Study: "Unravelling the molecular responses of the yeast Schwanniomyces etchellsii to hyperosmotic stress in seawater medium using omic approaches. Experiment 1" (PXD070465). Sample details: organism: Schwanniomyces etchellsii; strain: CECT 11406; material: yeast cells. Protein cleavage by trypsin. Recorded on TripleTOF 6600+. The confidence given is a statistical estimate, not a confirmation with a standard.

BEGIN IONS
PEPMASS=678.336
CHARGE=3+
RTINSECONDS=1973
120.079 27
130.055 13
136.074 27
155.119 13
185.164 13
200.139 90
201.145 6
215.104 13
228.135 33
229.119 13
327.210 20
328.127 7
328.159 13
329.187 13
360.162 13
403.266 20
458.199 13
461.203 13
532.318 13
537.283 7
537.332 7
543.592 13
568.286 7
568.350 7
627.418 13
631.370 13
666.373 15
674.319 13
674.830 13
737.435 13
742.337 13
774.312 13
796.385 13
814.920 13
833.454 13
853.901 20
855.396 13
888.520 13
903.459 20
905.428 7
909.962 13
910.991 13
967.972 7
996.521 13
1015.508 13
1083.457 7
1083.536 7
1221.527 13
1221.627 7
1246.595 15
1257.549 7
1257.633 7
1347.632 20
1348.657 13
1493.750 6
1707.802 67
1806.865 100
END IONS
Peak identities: imm. Y at 136.07, a(2) at 200.14, a(2) M+1 at 201.15, b(2) at 228.14, y(3) at 403.27, internal DMLT at 461.20, y(4) at 532.32, y(5) at 631.37, y(11) 2+ at 674.32, y(13) 2+ at 796.39, y(14) 2+ at 853.90, y(9) at 1083.54, y(10) at 1246.60, y(11) at 1347.63
Putative peptide: NLVDMLTYSYDSVEKQK
Confidence: 99%
Could also be: -
Calculated monoisotopic mass: 2031.9823 Da
Measured neutral mass: 2031.986 Da